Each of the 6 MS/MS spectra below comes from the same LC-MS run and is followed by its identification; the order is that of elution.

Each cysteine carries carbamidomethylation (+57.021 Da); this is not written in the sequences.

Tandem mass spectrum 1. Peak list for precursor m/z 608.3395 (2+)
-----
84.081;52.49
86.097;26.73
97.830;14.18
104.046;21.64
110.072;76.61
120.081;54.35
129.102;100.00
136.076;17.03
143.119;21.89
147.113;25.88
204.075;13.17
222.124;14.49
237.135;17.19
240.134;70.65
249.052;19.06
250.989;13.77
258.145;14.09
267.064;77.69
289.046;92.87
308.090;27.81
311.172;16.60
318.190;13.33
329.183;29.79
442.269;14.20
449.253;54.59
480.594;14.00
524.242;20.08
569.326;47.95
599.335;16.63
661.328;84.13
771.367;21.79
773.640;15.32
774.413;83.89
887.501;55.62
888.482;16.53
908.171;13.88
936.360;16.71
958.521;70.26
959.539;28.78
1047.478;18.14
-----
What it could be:
* EKALISAAQER (confidence 90%)
Monoisotopic mass: 1214.6619 Da | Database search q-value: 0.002
Assignments: 84.08 (immonium K-NH3), 86.10 (immonium L/I), 240.13 (b2-H2O), 258.15 (b2), 311.17 (b3-H2O), 329.18 (b3), 442.27 (b4), 599.34 (precursor-H2O++), 661.33 (y6), 774.41 (y7), 887.50 (y8)

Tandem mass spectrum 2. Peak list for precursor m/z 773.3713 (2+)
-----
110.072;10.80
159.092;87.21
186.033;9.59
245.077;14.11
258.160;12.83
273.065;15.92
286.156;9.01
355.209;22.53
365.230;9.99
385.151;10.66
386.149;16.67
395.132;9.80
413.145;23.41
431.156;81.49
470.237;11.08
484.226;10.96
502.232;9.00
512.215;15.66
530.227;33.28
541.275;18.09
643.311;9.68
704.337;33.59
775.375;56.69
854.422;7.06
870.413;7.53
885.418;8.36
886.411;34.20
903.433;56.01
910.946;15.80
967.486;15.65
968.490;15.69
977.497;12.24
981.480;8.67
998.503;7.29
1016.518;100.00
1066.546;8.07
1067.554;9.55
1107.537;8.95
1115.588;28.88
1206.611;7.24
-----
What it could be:
* EDWVLQAYADHAK (confidence 99%)
Monoisotopic mass: 1544.7260 Da | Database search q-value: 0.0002
Assignments: 110.07 (immonium H), 159.09 (immonium W), 245.08 (b2), 258.16 (int WV-CO), 286.16 (int WV), 355.21 (y3), 413.15 (b3-H2O), 431.16 (b3), 470.24 (y4), 502.23 (a4), 512.22 (b4-H2O), 530.23 (b4), 541.28 (y5), 643.31 (b5), 704.34 (y6), 775.38 (y7), 885.42 (y8-H2O), 886.41 (y8-NH3), 903.43 (y8), 998.50 (y9-H2O), 1016.52 (y9), 1115.59 (y10)

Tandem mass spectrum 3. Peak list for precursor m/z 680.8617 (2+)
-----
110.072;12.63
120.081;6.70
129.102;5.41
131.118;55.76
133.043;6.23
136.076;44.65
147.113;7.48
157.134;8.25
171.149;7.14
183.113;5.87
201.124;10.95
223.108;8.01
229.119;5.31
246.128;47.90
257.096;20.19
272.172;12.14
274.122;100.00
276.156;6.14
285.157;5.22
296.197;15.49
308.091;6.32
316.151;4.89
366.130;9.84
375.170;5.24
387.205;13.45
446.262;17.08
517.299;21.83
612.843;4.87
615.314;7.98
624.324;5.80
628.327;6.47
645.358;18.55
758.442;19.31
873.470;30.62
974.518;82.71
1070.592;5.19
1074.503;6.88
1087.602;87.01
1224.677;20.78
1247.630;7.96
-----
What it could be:
* LCLTDIQAGLEK (confidence 99%)
Monoisotopic mass: 1359.7068 Da | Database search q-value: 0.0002
Assignments: 129.10 (y1-H2O), 133.04 (immonium C(cam)), 147.11 (y1), 201.12 (int DI-CO), 229.12 (int DI), 246.13 (a2), 274.12 (b2), 276.16 (y2), 375.17 (int CLT), 387.21 (b3), 446.26 (y4), 517.30 (y5), 615.31 (y11-H2O++), 624.32 (y11++), 628.33 (y6-NH3), 645.36 (y6), 758.44 (y7), 873.47 (y8), 974.52 (y9), 1087.60 (y10), 1247.63 (y11)

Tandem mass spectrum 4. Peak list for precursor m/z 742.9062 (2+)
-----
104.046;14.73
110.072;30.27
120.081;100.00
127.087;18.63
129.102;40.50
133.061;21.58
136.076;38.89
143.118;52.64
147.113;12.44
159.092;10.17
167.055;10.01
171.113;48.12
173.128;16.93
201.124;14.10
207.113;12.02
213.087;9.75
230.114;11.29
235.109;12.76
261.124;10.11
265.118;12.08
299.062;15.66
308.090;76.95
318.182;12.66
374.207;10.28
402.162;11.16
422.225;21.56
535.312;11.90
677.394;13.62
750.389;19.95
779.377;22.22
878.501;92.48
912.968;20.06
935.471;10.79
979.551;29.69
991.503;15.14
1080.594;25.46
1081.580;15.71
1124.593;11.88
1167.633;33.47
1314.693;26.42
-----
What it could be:
* AVFSTTPFVISTSK (confidence 99%)
Monoisotopic mass: 1483.7922 Da | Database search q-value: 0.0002
Assignments: 120.08 (immonium F), 129.10 (y1-H2O), 143.12 (a2), 147.11 (y1), 171.11 (b2), 173.13 (int IS-CO), 201.12 (int IS), 207.11 (int FS-CO), 235.11 (int FS), 318.18 (b3), 422.23 (y4), 535.31 (y5), 878.50 (y8), 979.55 (y9), 1080.59 (y10), 1167.63 (y11), 1314.69 (y12)

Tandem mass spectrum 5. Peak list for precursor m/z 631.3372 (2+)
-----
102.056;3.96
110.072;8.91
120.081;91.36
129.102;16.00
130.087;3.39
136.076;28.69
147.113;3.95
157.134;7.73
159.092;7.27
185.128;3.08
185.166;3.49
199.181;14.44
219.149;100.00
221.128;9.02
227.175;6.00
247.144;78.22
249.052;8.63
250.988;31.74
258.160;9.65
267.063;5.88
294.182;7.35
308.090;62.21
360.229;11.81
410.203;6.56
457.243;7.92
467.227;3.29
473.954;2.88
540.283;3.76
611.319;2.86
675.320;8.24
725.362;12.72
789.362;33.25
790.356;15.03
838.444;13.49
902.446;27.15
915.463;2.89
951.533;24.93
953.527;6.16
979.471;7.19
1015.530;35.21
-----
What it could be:
* FVLLNAM[Oxidation]YFK (confidence 99%)
Monoisotopic mass: 1260.6577 Da | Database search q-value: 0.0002
Assignments: 120.08 (immonium F), 129.10 (y1-H2O), 130.09 (y1-NH3), 136.08 (immonium Y), 147.11 (y1), 199.18 (int LL-CO), 219.15 (a2), 227.18 (int LL), 247.14 (b2), 294.18 (y2), 360.23 (b3), 457.24 (y3), 540.28 (y4-CH4SO), 611.32 (y5-CH4SO), 675.32 (y5), 725.36 (y6-CH4SO), 789.36 (y6), 838.44 (y7-CH4SO), 902.45 (y7), 951.53 (y8-CH4SO), 1015.53 (y8)

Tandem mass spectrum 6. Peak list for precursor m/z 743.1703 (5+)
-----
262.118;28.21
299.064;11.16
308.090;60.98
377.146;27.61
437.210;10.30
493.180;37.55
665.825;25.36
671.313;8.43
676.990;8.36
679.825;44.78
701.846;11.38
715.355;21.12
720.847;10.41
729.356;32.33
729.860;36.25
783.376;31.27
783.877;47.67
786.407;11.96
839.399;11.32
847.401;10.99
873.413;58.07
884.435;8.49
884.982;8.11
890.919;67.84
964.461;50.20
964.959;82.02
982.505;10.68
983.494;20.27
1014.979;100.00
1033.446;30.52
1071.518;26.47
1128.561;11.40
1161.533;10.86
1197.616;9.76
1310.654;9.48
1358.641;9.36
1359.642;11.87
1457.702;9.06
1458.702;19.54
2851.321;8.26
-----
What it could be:
* FNDVGEEHFIGLVLITFSQYLQKCPYEEHAK (confidence 90%)
Monoisotopic mass: 3710.8079 Da | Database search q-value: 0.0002
Assignments: 262.12 (b2), 377.15 (b3), 437.21 (y7++), 671.31 (b12-NH3++), 676.99 (y16+++), 679.83 (b12++), 701.85 (y11++), 720.85 (b13-NH3++), 729.36 (b13++), 729.86 (b13++ M+1), 783.38 (y12++), 783.88 (y12++ M+1), 847.40 (y13++), 873.41 (y7), 890.92 (y14++), 964.46 (y15++), 964.96 (y15++ M+1), 1014.98 (y16++), 1033.45 (y8), 1071.52 (y17++), 1161.53 (y9), 1358.64 (b12), 1359.64 (b12 M+1), 1457.70 (b13)

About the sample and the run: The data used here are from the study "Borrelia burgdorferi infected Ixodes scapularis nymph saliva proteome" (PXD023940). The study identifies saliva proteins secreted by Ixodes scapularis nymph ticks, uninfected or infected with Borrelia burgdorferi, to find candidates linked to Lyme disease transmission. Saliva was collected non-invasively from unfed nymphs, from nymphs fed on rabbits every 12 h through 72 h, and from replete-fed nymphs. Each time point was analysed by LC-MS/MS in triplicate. Saliva collected into 2% pilocarpine-PBS; about 2 µg protein digested in-solution with trypsin in 2 M urea, reduced with TCEP, alkylated with iodoacetamide; nanoflow LC-MS/MS on a Q Exactive; spectral counting (NSAF). The sample: organism: Ixodes scapularis; material: saliva. Protease used: trypsin. The measurements were made on Q Exactive.